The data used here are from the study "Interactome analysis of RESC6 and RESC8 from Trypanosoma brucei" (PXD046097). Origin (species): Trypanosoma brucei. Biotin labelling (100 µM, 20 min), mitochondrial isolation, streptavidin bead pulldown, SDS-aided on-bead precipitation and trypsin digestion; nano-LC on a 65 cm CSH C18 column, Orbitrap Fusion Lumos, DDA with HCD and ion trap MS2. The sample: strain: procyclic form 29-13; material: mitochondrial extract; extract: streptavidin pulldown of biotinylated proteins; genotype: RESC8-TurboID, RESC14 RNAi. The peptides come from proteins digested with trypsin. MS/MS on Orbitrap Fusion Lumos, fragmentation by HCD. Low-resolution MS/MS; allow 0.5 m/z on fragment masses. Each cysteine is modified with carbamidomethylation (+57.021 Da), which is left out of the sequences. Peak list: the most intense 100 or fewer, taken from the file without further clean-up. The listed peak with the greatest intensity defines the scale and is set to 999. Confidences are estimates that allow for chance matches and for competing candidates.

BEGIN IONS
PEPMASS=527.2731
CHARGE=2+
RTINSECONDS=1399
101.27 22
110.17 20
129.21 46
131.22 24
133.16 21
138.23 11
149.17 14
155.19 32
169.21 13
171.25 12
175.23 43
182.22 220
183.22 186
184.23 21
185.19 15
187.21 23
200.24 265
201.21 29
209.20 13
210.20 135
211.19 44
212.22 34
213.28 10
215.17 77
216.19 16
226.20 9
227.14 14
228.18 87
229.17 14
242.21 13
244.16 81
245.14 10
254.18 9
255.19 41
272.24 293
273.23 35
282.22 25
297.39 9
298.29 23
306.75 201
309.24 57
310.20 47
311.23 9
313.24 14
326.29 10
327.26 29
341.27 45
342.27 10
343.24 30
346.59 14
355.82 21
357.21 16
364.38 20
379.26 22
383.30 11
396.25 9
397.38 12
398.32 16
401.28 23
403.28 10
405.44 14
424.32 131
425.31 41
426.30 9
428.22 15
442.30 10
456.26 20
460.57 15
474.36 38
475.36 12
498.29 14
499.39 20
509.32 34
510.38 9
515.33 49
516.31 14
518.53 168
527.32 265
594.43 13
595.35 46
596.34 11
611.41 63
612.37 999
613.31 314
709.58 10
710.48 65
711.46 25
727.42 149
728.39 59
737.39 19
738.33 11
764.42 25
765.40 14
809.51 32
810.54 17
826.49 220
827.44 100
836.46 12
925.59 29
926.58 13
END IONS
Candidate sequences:
- QVVDPNEPR - very high
PTMs: none | Chemical formula: C44H72N14O16 | Calculated mass: 1052.5251 Da | Error: +6.2 ppm | Explained intensity: 62% | Bond coverage: 8 of 8 | Precursor neutral mass: 1052.532 Da | Stretches of unproven order: none
Matched peaks: 101.27 a1, 175.23 y1, 200.24 a2, 210.20 b2-H2O, 228.18 b2, 255.19 y2-NH3, 272.24 y2, 306.75 y5^2, 309.24 b3-H2O, 327.26 b3, 364.38 y6^2, 401.28 y3, 424.32 b4-H2O, 515.33 y4, 516.31 y4 M+1, 518.53 precursor-H2O^2, 595.35 y5-NH3, 596.34 y5-NH3 M+1, 612.37 y5, 613.31 y5 M+1, 727.42 y6, 728.39 y6 M+1, 764.42 b7-H2O, 809.51 y7-NH3, 810.54 y7-NH3 M+1, 826.49 y7, 827.44 y7 M+1, 925.59 y8, 926.58 y8 M+1